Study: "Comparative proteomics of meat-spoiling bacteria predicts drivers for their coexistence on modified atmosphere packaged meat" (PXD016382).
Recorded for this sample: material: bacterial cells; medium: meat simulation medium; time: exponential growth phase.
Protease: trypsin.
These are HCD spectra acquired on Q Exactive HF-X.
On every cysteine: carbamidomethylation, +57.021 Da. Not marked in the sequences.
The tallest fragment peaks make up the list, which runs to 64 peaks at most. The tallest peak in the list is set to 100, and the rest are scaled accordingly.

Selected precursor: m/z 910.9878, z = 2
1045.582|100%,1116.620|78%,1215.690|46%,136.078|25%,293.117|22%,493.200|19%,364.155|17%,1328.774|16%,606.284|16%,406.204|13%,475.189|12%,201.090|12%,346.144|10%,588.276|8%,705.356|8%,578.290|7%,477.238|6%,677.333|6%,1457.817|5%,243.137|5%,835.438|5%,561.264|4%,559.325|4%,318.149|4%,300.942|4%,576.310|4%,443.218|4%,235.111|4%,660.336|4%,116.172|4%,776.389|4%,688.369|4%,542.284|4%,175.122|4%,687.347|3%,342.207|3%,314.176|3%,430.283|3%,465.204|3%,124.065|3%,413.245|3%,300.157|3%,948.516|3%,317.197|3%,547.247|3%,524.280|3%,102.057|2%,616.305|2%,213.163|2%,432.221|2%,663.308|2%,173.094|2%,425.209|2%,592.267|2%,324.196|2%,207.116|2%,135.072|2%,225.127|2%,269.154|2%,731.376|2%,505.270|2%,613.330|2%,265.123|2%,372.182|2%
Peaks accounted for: y1 +R at 175.122 | y3 +AA at 317.197 | y4 +I at 430.283 | y5 +E at 559.325 | y6 +E at 688.369 | y7 +F at 835.438 | y9 +PI at 1045.582 | y10 +A at 1116.620 | y11 +V at 1215.690 | y12 +L at 1328.774 | y13 +E at 1457.817 | b2 +EA at 201.090 | b3 +Y at 364.155 | b4 +E at 493.200 | b5 +L at 606.284 | b6 +V at 705.356 | b7 +A at 776.389 | b3-H2O at 346.144 | b4-H2O at 475.189 | b5-H2O at 588.276 | b6-H2O at 687.347 | a1 at 102.057 | a2 at 173.094 | a4 at 465.204 | a5 at 578.290 | AY-CO internal at 207.116 | LV internal at 213.163 | EL-H2O internal at 225.127 | AY internal at 235.111 | EL internal at 243.137 | YE-CO internal at 265.123 | YE internal at 293.117 | EIA internal at 314.176 | ELV-H2O internal at 324.196 | ELV internal at 342.207 | EEI internal at 372.182 | YEL internal at 406.204 | ELVA internal at 413.245 | EEIA internal at 443.218 | AYEL internal at 477.238 | YELV internal at 505.270 | PIFEE internal at 616.305 | imm. Y at 136.078
Likeliest peptide: EAYELVAPIFEEIAAR [secure, 99%]
Modifications: none; Calculated mass: 1819.9356 Da; Explained intensity: 88%; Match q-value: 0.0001; Taxon: Brochothrix thermosphacta; Order taken from the database: E1-A2, P8-I9